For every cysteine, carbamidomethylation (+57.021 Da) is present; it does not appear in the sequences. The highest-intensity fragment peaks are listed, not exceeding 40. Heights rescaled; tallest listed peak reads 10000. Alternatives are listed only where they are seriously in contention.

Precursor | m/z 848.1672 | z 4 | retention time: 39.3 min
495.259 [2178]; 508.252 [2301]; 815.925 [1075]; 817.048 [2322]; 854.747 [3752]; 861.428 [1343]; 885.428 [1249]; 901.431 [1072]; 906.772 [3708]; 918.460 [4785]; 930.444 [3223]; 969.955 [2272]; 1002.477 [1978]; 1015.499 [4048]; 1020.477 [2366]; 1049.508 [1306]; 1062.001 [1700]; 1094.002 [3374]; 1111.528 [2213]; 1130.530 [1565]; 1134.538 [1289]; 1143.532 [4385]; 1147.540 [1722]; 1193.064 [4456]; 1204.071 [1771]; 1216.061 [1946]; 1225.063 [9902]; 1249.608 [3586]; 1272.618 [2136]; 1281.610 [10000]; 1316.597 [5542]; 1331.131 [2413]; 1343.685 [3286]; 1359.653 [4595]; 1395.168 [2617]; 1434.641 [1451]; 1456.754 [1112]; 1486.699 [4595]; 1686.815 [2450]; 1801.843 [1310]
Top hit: ISALSEAGVIYVM(ox)THDSIGLGEDGPTHQPIEH
How sure: 0.98
Mods: oxidation on M13
Chemical formula: C147H229N39O51S
Precursor error: +4.5 ppm
Matched intensity: 85%
Measured neutral mass: 3388.640 Da
Termini: one end was not made by the enzyme
Order taken from the database: I1-L4, S5-E6, S17-I18, G19-L20, G21-E22, G24-P25, T26-Q28, P29-H32
What each peak is:
y4: 495.259
y9^2+: 508.252
y22^3+: 817.048
y23^3+: 854.747
y7: 861.428
y17^2+: 901.431
y25^3+: 906.772
y26^3+: 930.444
y18^2+: 969.955
y28^3+: 1002.477
y9: 1015.499
y19^2+: 1020.477
y20-64^2+: 1062.001
y20^2+: 1094.002
y21-64^2+: 1111.528
y10: 1130.530
y21-18^2+: 1134.538
y21^2+: 1143.532
y22-64^2+: 1193.064
y22-18^2+: 1216.061
y22^2+: 1225.063
y23-64^2+: 1249.608
y23-18^2+: 1272.618
y23^2+: 1281.610
y12: 1316.597
y24^2+: 1331.131
y25^2+: 1359.653
y26^2+: 1395.168
y14: 1486.699
y16: 1686.815
y17: 1801.843

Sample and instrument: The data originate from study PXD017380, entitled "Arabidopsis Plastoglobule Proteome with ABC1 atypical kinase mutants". This one is from Arabidopsis thaliana. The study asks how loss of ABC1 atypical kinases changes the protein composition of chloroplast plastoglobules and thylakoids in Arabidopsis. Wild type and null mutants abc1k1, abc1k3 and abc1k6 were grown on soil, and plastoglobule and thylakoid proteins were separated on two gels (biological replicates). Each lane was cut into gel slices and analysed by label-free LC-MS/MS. Protein cleavage by trypsin. Instrument of acquisition: Q Exactive.